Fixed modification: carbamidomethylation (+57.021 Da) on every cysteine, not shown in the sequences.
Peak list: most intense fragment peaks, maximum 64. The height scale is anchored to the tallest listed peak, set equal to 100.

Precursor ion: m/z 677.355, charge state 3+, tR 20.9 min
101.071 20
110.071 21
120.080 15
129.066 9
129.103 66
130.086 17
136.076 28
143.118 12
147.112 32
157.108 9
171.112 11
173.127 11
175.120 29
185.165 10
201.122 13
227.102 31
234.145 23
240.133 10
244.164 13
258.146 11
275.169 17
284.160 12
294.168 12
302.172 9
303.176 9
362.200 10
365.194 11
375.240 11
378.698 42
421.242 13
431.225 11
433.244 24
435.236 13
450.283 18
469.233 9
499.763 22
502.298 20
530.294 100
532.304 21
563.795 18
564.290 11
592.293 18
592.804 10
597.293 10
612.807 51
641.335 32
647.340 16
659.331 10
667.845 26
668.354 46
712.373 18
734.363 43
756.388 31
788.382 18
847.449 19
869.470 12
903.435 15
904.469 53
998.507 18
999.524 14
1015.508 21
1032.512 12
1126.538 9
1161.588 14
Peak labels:
| m/z | ion |
|---|---|
| 101.071 | imm(Q) |
| 110.071 | imm(H) |
| 129.103 | y1-H2O |
| 130.086 | y1-NH3 |
| 143.118 | internal-GL-CO |
| 147.112 | y1 |
| 171.112 | internal-GL |
| 173.127 | internal-LS-CO |
| 201.122 | internal-LS |
| 227.102 | internal-PE |
| 234.145 | y2 |
| 258.146 | y5-NH3²⁺ |
| 294.168 | b2 |
| 362.200 | y3 |
| 378.698 | b6²⁺ |
| 431.225 | b3 |
| 433.244 | y4 |
| 435.236 | b7²⁺ |
| 499.763 | b8²⁺ |
| 502.298 | a4 |
| 530.294 | b4 |
| 532.304 | y5 |
| 563.795 | b9²⁺ |
| 592.293 | b10²⁺ |
| 647.340 | y6 |
| 734.363 | y7 |
| 756.388 | b6 |
| 847.449 | y8 |
| 869.470 | b7 |
| 904.469 | y9 |
| 998.507 | b8 |
| 1015.508 | y10-NH3 |
| 1032.512 | y10 |
| 1161.588 | y11 |
Best match: HRHVPEIEQGLSDVAQSK 0.99
PTMs: none; Share of listed intensity explained: 62%; Stretches of unproven order: H1-R2, P5-E6

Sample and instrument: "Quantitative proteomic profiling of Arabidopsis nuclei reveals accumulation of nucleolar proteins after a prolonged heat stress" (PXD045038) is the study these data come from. This one is from Arabidopsis thaliana. The study asks how heat stress changes the nuclear proteome of Arabidopsis seedlings. Nuclei were isolated from 15-day-old Col-0 seedlings at 22 °C, after 37 °C for 4 h or 24 h, and after 24 h recovery at 22 °C, with three biological replicates each, and analysed by label-free quantification. Sample conditions: strain: Col-0; material: seedling nuclei; time: 15-day-old seedlings; medium: MS medium with 1% sucrose; extract: nuclear protein extract. The digestion used trypsin. Instrument for these spectra: Q Exactive Plus.